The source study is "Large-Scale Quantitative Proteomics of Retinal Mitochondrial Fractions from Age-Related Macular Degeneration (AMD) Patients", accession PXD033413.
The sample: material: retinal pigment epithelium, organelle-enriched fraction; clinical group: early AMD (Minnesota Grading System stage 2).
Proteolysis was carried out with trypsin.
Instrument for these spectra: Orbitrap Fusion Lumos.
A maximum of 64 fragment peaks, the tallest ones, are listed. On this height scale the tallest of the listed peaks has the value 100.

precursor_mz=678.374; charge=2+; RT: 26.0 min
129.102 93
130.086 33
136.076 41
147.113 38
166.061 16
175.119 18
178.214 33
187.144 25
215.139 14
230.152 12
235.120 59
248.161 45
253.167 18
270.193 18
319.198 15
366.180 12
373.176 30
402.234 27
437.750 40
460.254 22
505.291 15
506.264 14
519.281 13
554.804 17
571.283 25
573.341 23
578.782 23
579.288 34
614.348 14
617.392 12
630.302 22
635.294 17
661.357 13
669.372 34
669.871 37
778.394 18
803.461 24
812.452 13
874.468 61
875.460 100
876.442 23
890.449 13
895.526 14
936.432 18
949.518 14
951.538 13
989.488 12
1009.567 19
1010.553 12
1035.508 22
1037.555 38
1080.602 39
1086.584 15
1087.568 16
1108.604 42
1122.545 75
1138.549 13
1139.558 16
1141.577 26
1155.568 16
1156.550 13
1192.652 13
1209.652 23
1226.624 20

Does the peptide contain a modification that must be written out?
None.

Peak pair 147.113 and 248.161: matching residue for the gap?
The gap comes to 101.048. The residue that fits is threonine (T), residue mass 101.048.

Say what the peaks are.
147.113 is y(1), 248.161 is y(2), 319.198 is y(3), 949.518 is y(9), 1086.584 is y(10), 270.193 is b(2), 617.392 is b(5), 803.461 is b(7), 402.234 is b(7)++, 437.750 is b(8)++, 1037.555 is b(9), 519.281 is b(9)++, 1108.604 is b(10), 554.804 is b(10)++, 1209.652 is b(11), 129.102 is y(1)-H2O, 130.086 is y(1)-NH3, 230.152 is y(2)-H2O, 253.167 is b(2)-NH3, 1009.567 is a(9), 1080.602 is a(10), 669.372 is prec-H2O++, 669.871 is prec-NH3++, 136.076 is imm Y

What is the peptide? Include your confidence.
LRHPLGEAYATK (confidence 0.99)

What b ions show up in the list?
b2, b5, b7, b8, b9, b10 and b11.

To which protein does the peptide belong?
Haloacid dehalogenase-like hydrolase domain-containing protein 3 (HDHD3, Q9BSH5), residues 21 to 32.

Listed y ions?
y1, y2, y3, y9 and y10.